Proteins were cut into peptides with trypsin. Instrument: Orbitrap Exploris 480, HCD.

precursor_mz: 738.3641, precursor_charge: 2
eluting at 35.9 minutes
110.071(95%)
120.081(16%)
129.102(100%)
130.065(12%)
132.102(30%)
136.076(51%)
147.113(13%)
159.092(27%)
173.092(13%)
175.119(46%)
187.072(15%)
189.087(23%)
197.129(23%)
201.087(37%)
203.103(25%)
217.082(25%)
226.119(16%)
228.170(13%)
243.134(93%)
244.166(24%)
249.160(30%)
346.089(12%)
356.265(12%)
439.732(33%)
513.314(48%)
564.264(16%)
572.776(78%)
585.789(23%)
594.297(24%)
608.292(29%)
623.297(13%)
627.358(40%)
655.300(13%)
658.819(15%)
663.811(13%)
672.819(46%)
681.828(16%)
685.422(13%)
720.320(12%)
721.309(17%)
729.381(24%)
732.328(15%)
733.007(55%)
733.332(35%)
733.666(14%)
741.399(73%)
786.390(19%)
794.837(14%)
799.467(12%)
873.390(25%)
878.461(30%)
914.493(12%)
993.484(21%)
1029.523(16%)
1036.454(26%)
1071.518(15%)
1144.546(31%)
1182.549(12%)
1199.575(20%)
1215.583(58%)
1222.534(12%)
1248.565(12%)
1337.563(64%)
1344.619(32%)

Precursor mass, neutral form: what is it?
With 1.00728 as the proton mass, (m/z − 1.00728) × 2 = 1474.714 Da.

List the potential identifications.
KVKDTLNDDDAEL
Confidence in the match: very strong, 99%

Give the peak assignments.
132.10 is y1+; 228.17 is b2+; 243.13 is y2-H2O+; 346.09 is internal DDD; 356.27 is b3+; 564.26 is b10-NH3++; 572.78 is b10++; 608.29 is b11++; 663.81 is b12-H2O++; 672.82 is b12++; 685.42 is b6+; 799.47 is b7+; 914.49 is b8+; 1029.52 is b9+; 1144.55 is b10+; 1215.58 is b11+; 1248.57 is y11+; 1344.62 is b12+

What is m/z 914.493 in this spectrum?
m/z 914.493 is assigned as b8+, that is, the first 8 residues (KVKDTLND), charge 1+.